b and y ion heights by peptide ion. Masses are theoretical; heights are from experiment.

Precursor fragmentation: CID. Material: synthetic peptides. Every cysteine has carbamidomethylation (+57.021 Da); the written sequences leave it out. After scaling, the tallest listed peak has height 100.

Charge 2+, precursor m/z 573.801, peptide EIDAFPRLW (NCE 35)
[205.097,15.1] (y1) / [243.134,11.0] (b2) / [318.181,16.4] (y2) / [358.161,4.1] (b3) / [359.705,4.1] (y5++) / [415.214,2.7] (b7++) / [429.198,16.4] (b4) / [452.737,4.1] (y7++)
[471.756,8.2] (b8++) / [474.282,17.8] (y3) / [509.279,9.6] (y8++) / [571.335,1.4] (y4) / [673.319,1.4] (b6) / [718.404,100.0] (y5) / [789.441,13.7] (y6) / [829.420,4.1] (b7)
[904.468,52.1] (y7) / [942.504,16.4] (b8)

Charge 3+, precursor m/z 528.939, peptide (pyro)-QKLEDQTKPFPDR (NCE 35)
[175.119,8.0] (y1) / [240.134,11.0] (b2) / [316.164,15.0] (y5++) / [353.218,9.0] (b3) / [380.211,5.0] (y6++) / [387.199,19.0] (y3) / [430.735,3.0] (y7++) / [477.748,3.0] (b8++)
[482.261,8.0] (b4) / [494.764,13.0] (y8++) / [534.267,4.0] (y4) / [552.278,23.0] (y9++) / [597.288,18.0] (b5) / [599.809,2.0] (b10++) / [616.799,26.0] (y10++) / [631.320,100.0] (y5)
[673.341,47.0] (y11++) / [705.849,20.0] (b12++) / [725.346,3.0] (b6) / [759.415,3.0] (y6) / [826.394,7.0] (b7) / [860.462,1.0] (y7) / [954.489,8.0] (b8)

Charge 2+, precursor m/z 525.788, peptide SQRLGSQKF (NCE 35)
[166.086,2.0] (y1) / [216.098,7.0] (b2) / [294.181,13.0] (y2) / [372.199,20.0] (b3) / [379.201,1.0] (b7++) / [418.243,2.0] (y7++) / [443.249,32.0] (b8++) / [482.272,2.0] (y8++)
[485.283,18.0] (b4) / [509.272,4.0] (y4) / [542.305,20.0] (b5) / [566.293,5.0] (y5) / [629.337,20.0] (b6) / [679.377,7.0] (y6) / [757.395,100.0] (b7) / [835.478,5.0] (y7)
[885.490,9.0] (b8)

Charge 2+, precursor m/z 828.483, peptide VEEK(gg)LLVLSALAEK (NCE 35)
[276.155,3.0] (y2) / [347.193,14.0] (y3) / [358.161,3.0] (b3) / [460.277,12.0] (y4) / [472.295,3.0] (y9++) / [528.837,2.0] (y10++) / [531.314,17.0] (y5) / [598.848,7.0] (b10++)
[600.299,21.0] (b4) / [618.346,70.0] (y6) / [649.906,16.0] (y11++) / [713.383,48.0] (b5) / [714.427,32.0] (y12++) / [731.430,96.0] (y7) / [755.430,2.0] (b13++) / [778.948,6.0] (y13++)
[830.498,5.0] (y8) / [925.535,47.0] (b7) / [943.582,100.0] (y9) / [1038.619,40.0] (b8) / [1056.666,71.0] (y10) / [1125.651,10.0] (b9) / [1196.688,6.0] (b10) / [1298.804,9.0] (y11)
[1309.773,12.0] (b11) / [1380.810,7.0] (b12) / [1427.847,5.0] (y12) / [1509.852,5.0] (b13)

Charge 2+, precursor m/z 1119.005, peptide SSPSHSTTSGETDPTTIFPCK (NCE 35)
[404.196,19.0] (y3) / [496.215,3.0] (b5) / [551.265,24.0] (y4) / [583.247,2.0] (b6) / [664.349,5.0] (y5) / [683.321,2.0] (y12++) / [684.295,3.0] (b7) / [765.396,2.0] (y6)
[785.342,4.0] (b8) / [866.444,2.0] (y7) / [872.374,4.0] (b9) / [929.396,3.0] (b10) / [939.931,14.0] (y17++) / [963.497,100.0] (y8) / [965.937,2.0] (b19++) / [983.447,2.0] (y18++)
[1031.973,61.0] (y19++) / [1045.952,2.0] (b20++) / [1058.438,13.0] (b11) / [1075.489,2.0] (y20++) / [1078.524,10.0] (y9) / [1159.486,3.0] (b12) / [1179.571,14.0] (y10) / [1274.513,69.0] (b13)
[1308.614,4.0] (y11) / [1365.635,13.0] (y12) / [1371.566,1.0] (b14) / [1452.667,12.0] (y13) / [1472.614,3.0] (b15) / [1553.715,10.0] (y14) / [1573.661,2.0] (b16) / [1654.763,9.0] (y15)
[1686.745,30.0] (b17) / [1741.795,14.0] (y16) / [1833.814,37.0] (b18) / [1878.854,2.0] (y17)

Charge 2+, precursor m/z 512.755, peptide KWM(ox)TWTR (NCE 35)
[175.119,5.8] (y1) / [276.167,3.8] (y2) / [315.182,5.8] (b2) / [448.708,21.2] (y6++) / [462.217,11.5] (b3) / [563.265,28.9] (b4) / [710.329,48.1] (y5) / [749.344,1.9] (b5)
[850.392,5.8] (b6) / [896.408,100.0] (y6)

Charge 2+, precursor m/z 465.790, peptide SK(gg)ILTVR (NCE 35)
[175.119,9.0] (y1) / [274.187,9.0] (y2) / [329.200,1.0] (b5++) / [330.177,27.0] (b2) / [375.235,37.0] (y3) / [378.734,2.0] (b6++) / [422.274,5.0] (y6++) / [443.261,34.0] (b3)
[488.319,47.0] (y4) / [556.345,21.0] (b4) / [601.403,100.0] (y5) / [657.393,5.0] (b5) / [756.461,7.0] (b6)

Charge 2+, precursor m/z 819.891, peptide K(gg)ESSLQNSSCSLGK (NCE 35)
[317.218,2.0] (y3) / [372.188,6.0] (b2) / [404.250,3.0] (y4) / [459.220,3.0] (b3) / [494.738,2.0] (b8++) / [538.254,1.0] (b9++) / [546.252,4.0] (b4) / [547.269,2.0] (y10++)
[564.281,5.0] (y5) / [590.785,2.0] (y11++) / [634.301,1.0] (y12++) / [651.313,9.0] (y6) / [659.336,9.0] (b5) / [698.822,12.0] (y13++) / [718.328,4.0] (b12++) / [738.345,11.0] (y7)
[746.838,7.0] (b13++) / [787.394,100.0] (b6) / [852.388,13.0] (y8) / [901.437,3.0] (b7) / [980.447,11.0] (y9) / [988.469,4.0] (b8) / [1075.501,2.0] (b9) / [1093.531,5.0] (y10)
[1180.563,4.0] (y11) / [1235.532,1.0] (b10) / [1267.595,19.0] (y12) / [1396.637,2.0] (y13) / [1435.648,5.0] (b12) / [1492.670,3.0] (b13)

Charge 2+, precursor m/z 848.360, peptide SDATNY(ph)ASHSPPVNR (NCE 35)
[274.103,1.0] (b3) / [289.162,6.0] (y2) / [375.151,1.0] (b4) / [388.230,1.0] (y3) / [403.717,2.0] (y7++) / [485.283,7.0] (y4) / [582.336,100.0] (y5) / [606.222,2.0] (b11++)
[654.748,5.0] (b12++) / [661.288,9.0] (y11++) / [669.368,49.0] (y6) / [704.282,4.0] (b13++) / [711.812,8.0] (y12++) / [732.224,6.0] (b6) / [747.330,54.0] (y13++) / [761.304,2.0] (b14++)
[803.261,12.0] (b7) / [806.427,25.0] (y7) / [890.293,2.0] (b8) / [893.459,21.0] (y8) / [964.496,22.0] (y9) / [1027.352,22.0] (b9) / [1114.384,55.0] (b10) / [1207.526,8.0] (y10)
[1211.437,3.0] (b11) / [1321.568,3.0] (y11) / [1407.558,7.0] (b13) / [1422.616,2.0] (y12) / [1521.601,6.0] (b14)

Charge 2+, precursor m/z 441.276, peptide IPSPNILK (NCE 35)
[147.113,2.0] (y1) / [211.144,7.0] (b2) / [260.197,2.0] (y2) / [298.176,2.0] (b3) / [336.208,4.0] (y6++) / [384.734,100.0] (y7++) / [584.377,9.0] (y5) / [622.356,2.0] (b6)
[671.409,21.0] (y6) / [735.440,3.0] (b7) / [768.461,15.0] (y7)

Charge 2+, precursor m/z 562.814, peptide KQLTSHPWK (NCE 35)
[257.161,8.5] (b2) / [284.156,29.8] (y4++) / [333.192,11.7] (y2) / [348.195,1.1] (b6++) / [370.245,8.5] (b3) / [396.722,3.2] (b7++) / [430.245,100.0] (y3) / [434.737,3.2] (y7++)
[471.293,7.4] (b4) / [489.761,76.6] (b8++) / [498.767,81.9] (y8++) / [567.304,3.2] (y4) / [654.336,14.9] (y5) / [695.383,96.8] (b6) / [755.383,44.7] (y6) / [792.436,7.4] (b7)
[868.468,96.8] (y7) / [978.516,33.0] (b8) / [996.526,76.6] (y8)

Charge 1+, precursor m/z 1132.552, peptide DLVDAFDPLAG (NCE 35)
[357.213,3.0] (y4) / [472.240,3.0] (y5) / [514.251,3.0] (b5) / [619.309,2.0] (y6) / [661.319,8.0] (b6) / [690.346,1.0] (y7) / [776.346,19.0] (b7) / [805.373,5.0] (y8)
[904.441,2.0] (y9) / [986.483,23.0] (b9) / [1057.520,100.0] (b10)

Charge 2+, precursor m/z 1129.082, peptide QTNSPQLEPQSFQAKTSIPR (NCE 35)
[385.256,2.0] (y3) / [472.288,4.0] (y4) / [528.241,1.0] (b5) / [573.336,9.0] (y5) / [680.373,3.0] (y12++) / [701.430,5.0] (y6) / [772.468,6.0] (y7) / [801.436,3.0] (y14++)
[865.465,2.0] (y15++) / [898.427,4.0] (b8) / [900.526,6.0] (y8) / [913.992,25.0] (y16++) / [957.508,9.0] (y17++) / [993.500,2.0] (b18++) / [995.479,1.0] (b9) / [1014.529,8.0] (y18++)
[1047.595,5.0] (y9) / [1065.053,3.0] (y19++) / [1134.627,4.0] (y10) / [1262.685,5.0] (y11) / [1357.638,1.0] (b12) / [1359.738,100.0] (y12) / [1485.697,1.0] (b13) / [1488.781,19.0] (y13)
[1556.734,2.0] (b14) / [1601.865,6.0] (y14) / [1826.976,5.0] (y16) / [1985.993,3.0] (b18)